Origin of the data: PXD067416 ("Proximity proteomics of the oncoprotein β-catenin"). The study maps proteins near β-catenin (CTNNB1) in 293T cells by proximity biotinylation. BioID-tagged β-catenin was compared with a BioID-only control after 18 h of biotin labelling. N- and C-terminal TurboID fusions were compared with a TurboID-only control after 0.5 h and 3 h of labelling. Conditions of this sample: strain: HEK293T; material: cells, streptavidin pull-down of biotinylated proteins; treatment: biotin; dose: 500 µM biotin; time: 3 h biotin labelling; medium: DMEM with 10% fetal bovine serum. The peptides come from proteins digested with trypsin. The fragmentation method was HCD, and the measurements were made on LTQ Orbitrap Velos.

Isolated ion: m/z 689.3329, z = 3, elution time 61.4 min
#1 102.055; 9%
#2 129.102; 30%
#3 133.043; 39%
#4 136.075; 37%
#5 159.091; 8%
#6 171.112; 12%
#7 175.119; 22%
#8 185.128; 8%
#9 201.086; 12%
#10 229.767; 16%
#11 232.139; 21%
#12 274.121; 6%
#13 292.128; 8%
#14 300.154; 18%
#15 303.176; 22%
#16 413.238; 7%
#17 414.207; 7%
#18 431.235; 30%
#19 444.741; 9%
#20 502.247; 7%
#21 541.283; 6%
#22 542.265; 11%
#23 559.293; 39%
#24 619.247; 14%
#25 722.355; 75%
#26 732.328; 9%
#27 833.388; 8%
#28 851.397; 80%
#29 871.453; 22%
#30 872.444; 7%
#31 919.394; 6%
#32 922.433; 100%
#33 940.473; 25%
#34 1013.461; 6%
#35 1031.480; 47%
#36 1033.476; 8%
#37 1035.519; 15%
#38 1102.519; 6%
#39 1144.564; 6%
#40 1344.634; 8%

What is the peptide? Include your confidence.
IGELKSGDAC[Carbamidomethyl]IAEYQQAGR
Certainty: 0.90

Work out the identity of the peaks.
175.119 is y1 | 232.139 is y2 | 303.176 is y3 | 431.235 is y4 | 559.293 is y5 | 722.355 is y6 | 851.397 is y7 | 922.433 is y8 | 1035.519 is y9 | 171.112 is b2 | 300.154 is b3 | 413.238 is b4 | 871.453 is b9 | 1031.480 is b10 | 1144.564 is b11 | 1344.634 is b13 | 414.207 is y4-NH3 | 542.265 is y5-NH3 | 833.388 is y7-H2O | 1013.461 is b10-H2O | 185.128 is internal-IA | 201.086 is internal-AE | 274.121 is internal-C[Carbamidomethyl]I | 292.128 is internal-YQ | 102.055 is imm E | 133.043 is imm C(cam) | 136.075 is imm Y

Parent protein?
Bifunctional ligase/repressor BirA (birA, P06709, Escherichia coli), residues 98 to 116.

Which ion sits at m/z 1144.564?
m/z 1144.564 corresponds to b11, i.e. the first 11 residues (IGELKSGDACI), charge 1+.

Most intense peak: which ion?
m/z 922.433, ion y8, the last 8 residues (AEYQQAGR), charge 1+.

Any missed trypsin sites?
Yes: after K5 (1 in all).